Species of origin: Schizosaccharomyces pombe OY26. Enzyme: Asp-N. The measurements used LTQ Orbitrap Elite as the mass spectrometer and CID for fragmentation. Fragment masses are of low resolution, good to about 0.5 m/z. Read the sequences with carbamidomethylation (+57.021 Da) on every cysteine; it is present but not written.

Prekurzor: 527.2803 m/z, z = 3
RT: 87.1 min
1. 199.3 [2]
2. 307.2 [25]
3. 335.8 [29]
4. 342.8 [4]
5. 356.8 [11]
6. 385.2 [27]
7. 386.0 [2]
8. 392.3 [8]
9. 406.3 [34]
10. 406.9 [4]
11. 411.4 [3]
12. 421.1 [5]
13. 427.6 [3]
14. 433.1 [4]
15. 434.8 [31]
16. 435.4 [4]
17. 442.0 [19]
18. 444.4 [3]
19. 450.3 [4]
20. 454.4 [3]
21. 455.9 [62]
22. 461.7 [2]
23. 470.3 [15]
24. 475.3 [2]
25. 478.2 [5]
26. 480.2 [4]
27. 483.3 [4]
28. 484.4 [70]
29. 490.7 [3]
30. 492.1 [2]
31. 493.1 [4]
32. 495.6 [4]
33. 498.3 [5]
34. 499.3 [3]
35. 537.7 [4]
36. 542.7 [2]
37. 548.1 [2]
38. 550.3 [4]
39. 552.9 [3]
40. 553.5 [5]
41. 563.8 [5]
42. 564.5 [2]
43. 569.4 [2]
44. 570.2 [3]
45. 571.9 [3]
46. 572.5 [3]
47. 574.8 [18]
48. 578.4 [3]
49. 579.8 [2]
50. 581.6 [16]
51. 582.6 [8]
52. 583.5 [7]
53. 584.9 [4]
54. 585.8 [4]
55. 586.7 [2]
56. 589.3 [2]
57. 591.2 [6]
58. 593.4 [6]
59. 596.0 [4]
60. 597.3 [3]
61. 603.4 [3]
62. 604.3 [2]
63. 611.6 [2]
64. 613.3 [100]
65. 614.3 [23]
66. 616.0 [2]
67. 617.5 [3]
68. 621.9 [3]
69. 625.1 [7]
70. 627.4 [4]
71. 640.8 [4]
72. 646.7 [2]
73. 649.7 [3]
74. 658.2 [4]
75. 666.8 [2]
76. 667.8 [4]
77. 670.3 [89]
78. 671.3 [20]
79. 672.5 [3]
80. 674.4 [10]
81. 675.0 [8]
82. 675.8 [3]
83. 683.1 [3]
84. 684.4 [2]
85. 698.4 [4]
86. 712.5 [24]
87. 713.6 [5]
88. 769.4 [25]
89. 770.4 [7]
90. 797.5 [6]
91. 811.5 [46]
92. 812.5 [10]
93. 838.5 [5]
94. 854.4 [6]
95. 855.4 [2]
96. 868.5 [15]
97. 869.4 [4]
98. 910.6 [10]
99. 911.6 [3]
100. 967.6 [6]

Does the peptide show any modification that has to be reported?
Negative.

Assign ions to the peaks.
670.3: y6, 335.8: y6^2+, 769.4: y7 +V, 385.2: y7^2+, 868.5: y8 +V, 434.8: y8^2+, 712.5: b6, 356.8: b6^2+, 811.5: b7 +V, 406.3: b7^2+, 910.6: b8 +V, 455.9: b8^2+, 307.2: b5^2+ or y5^2+, 484.4: y9^2+ or b9^2+, 613.3: y5 or b5, 671.3: y6 M+1, 713.6: b6 M+1, 770.4: y7 M+1, 812.5: b7 M+1, 869.4: y8 M+1, 911.6: b8 M+1

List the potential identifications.
DDRIIVVVGPCSIH
Match probability: 99%

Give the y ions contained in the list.
y6, y7 and y8.

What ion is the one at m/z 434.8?
The ion at m/z 434.8 is y8^2+, corresponding to the last 8 residues (VVGPCSIH), charge 2+.

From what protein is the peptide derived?
Phospho-2-dehydro-3-deoxyheptonate aldolase, tyrosine-inhibited (aro4, Q9UT09), residues 63 to 76.